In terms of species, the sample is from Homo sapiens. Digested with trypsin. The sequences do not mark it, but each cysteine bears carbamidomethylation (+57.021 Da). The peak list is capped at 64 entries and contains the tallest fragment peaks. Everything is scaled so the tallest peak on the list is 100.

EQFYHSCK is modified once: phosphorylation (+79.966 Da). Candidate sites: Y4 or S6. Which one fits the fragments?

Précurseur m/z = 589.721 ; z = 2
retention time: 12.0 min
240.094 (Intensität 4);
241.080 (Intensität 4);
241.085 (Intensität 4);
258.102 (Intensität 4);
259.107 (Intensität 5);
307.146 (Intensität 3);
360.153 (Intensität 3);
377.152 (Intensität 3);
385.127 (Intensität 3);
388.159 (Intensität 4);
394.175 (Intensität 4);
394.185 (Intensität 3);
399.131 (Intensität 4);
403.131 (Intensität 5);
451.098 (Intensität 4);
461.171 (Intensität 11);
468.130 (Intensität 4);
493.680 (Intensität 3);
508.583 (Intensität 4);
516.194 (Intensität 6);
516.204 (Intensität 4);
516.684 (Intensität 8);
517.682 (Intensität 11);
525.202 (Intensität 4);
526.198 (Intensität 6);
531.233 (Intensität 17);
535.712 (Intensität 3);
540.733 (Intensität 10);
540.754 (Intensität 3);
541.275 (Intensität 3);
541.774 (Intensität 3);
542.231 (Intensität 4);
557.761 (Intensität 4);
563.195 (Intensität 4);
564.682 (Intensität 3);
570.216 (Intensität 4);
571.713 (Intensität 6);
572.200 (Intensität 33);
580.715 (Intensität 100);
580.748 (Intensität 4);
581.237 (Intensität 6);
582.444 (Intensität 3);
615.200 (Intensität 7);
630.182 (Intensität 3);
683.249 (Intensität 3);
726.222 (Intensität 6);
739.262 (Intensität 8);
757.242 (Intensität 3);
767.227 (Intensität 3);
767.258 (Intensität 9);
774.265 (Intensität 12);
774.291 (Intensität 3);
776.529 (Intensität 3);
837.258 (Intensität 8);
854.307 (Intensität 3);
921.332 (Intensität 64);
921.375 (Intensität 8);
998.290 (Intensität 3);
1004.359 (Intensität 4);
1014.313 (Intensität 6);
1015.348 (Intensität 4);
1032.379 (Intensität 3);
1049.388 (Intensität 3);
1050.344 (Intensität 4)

The site that agrees with y3 at 394.175 and y4 at 531.233 is Y4 and not S6. The site is Y4, that is, EQFY[Phospho]HSCK.

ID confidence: 99%
Interpreted peaks: 240.09 is b2-H2O, 241.08 is b2-NH3, 307.15 is y2, 377.15 is y3-NH3, 385.13 is internal HSC, 394.18 is y3, 461.17 is y6^2, 468.13 is internal Y[Phospho]HS, 516.19 is y7-H2O^2, 516.68 is y7-NH3^2, 525.20 is y7^2, 531.23 is y4, 540.73 is p-H3PO4^2, 580.72 is p-H2O^2, 615.20 is internal FY[Phospho]HS, 757.24 is y5-NH3, 767.26 is b5-H2O, 774.27 is y5, 921.33 is y6, 1014.31 is b7-H2O, 1032.38 is y7-NH3, 1049.39 is y7